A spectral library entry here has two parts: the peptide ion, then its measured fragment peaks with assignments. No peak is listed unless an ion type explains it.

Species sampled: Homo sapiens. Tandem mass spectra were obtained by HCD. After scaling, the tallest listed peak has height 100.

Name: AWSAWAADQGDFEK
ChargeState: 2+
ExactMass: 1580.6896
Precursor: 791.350
m_z: [101.071, 102.055, 120.081, 129.102, 130.086, 147.113, 159.091, 186.087, 187.071, 230.129, 244.092, 258.123, 327.144, 345.154, 398.181, 416.189, 423.222, 538.248, 595.273, 706.299, 723.330, 838.354, 909.390, 980.427, 1166.505, 1324.584]
intensity: [18, 15, 56, 46, 27, 39, 82, 19, 18, 67, 16, 100, 58, 51, 51, 28, 30, 15, 35, 27, 36, 33, 71, 77, 40, 29]
label: ["Imm-Q", "Imm-E", "Imm-F", "y1-H2O", "y1-NH3", "y1", "Imm-W", "QG internal", "AD internal", "a2", "DQ internal", "b2", "b3-H2O", "b3", "b4-H2O", "b4", "y3", "y4", "y5", "y6-NH3", "y6", "y7", "y8", "y9", "y10", "y12"]
Estimated confidence: firm, 99%

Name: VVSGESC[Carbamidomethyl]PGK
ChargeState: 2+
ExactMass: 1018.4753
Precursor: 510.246
m_z: [129.102, 130.086, 145.061, 147.113, 171.149, 187.107, 199.144, 204.134, 217.082, 248.068, 274.102, 283.176, 286.175, 301.187, 361.134, 444.194, 451.704, 452.206, 461.218, 501.244, 548.250, 659.282, 677.291, 734.315, 803.337, 821.346, 920.415]
intensity: [17, 6, 4, 17, 100, 3, 34, 4, 4, 1, 3, 4, 4, 54, 1, 1, 2, 3, 7, 4, 10, 1, 4, 14, 5, 100, 8]
label: ["y1-H2O", "y1-NH3", "SG internal", "y1", "a2", "y2-NH3", "b2", "y2", "ES internal", "SC[Carbamidomethyl] internal", "SGE internal", "y3-H2O", "b3", "y3", "SGES internal", "y4-NH3", "y9-H2O²⁺", "y9-H2O²⁺ isotope", "y4", "p-H2O²⁺", "y5", "y6-H2O", "y6", "y7", "y8-H2O", "y8", "y9"]
Estimated confidence: firm, 99%

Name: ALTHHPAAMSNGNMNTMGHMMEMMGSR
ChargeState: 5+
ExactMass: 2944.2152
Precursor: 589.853
m_z: [104.053, 110.072, 157.134, 175.120, 185.129, 319.173, 400.215, 450.214, 465.734, 500.245, 555.222, 560.296, 581.255, 583.733, 594.784, 649.253, 651.806, 652.306, 699.778, 710.299, 747.793, 748.285, 756.800, 813.806, 822.319, 841.338, 930.463, 972.377]
intensity: [100, 80, 19, 13, 19, 59, 43, 59, 15, 12, 16, 51, 38, 48, 68, 61, 57, 59, 88, 17, 23, 48, 51, 15, 22, 51, 23, 48]
label: ["Imm-M", "Imm-H", "a2", "y1", "b2", "y3", "b8²⁺", "y4", "b9²⁺", "b10-H2O²⁺", "y9²⁺", "b5", "y5", "y10²⁺", "b12²⁺", "y11²⁺", "b13²⁺", "b13²⁺ isotope", "y12²⁺", "y6", "y13-H2O²⁺", "y13-NH3²⁺", "y13²⁺", "y14-NH3²⁺", "y14²⁺", "y7", "b9", "y8"]
Estimated confidence: firm, 99%

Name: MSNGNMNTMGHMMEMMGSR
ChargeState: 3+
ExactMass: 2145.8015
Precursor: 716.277
m_z: [104.053, 110.072, 172.072, 191.085, 202.083, 219.080, 286.115, 450.214, 487.161, 504.189, 555.223, 581.255, 583.733, 649.254, 699.778, 710.298, 710.607, 710.937, 756.799, 813.810, 822.320, 841.338, 879.340, 879.840, 880.342, 899.340, 907.852, 956.360, 964.875, 972.377, 999.881, 1008.389, 1109.435, 1166.459, 1297.497]
intensity: [100, 31, 5, 39, 6, 29, 6, 18, 7, 5, 6, 16, 13, 18, 16, 24, 5, 12, 40, 6, 44, 31, 11, 18, 22, 12, 42, 27, 53, 30, 38, 56, 18, 32, 11]
label: ["Imm-M", "Imm-H", "NG internal", "a2", "SN internal", "b2", "NGN internal", "y4", "b5-NH3", "b5", "y9²⁺", "y5", "y10²⁺", "y11²⁺", "y12²⁺", "y6", "p-NH3³⁺", "p-NH3³⁺ isotope", "y13²⁺", "y14-NH3²⁺", "y14²⁺", "y7", "y15²⁺", "y15²⁺ isotope", "y15²⁺ 2nd isotope", "y16-NH3²⁺", "y16²⁺", "y17-NH3²⁺", "y17²⁺", "y8", "y18-NH3²⁺", "y18²⁺", "y9", "y10", "y11"]
Estimated confidence: firm, 99%